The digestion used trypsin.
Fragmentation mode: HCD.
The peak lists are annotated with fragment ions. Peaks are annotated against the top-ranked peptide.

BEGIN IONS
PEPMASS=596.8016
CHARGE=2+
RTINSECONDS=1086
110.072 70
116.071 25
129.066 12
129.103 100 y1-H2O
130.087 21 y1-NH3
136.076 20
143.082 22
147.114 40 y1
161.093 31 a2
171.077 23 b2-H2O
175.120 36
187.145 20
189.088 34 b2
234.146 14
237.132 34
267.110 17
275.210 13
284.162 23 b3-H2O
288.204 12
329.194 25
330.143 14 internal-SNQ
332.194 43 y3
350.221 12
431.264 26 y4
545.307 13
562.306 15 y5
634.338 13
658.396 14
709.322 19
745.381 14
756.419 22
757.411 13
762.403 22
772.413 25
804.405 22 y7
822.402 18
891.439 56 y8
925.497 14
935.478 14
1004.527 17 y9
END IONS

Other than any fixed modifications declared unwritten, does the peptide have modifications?
No reportable modification.

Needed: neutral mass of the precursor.
M = (m/z − 1.00728) × 2 = 1191.589 Da.

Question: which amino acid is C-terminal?
Lysine, written K.

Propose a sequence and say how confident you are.
STLSNQMVGQK
How sure: high, 99%

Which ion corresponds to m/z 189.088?
m/z 189.088 is due to b2, that is, the first 2 residues (ST), charge 1+.

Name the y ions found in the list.
y1, y3, y4, y5, y7, y8 and y9.

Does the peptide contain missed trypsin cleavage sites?
No.

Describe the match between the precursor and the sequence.
The theoretical m/z is 596.8032, which gives an error of -2.6 ppm.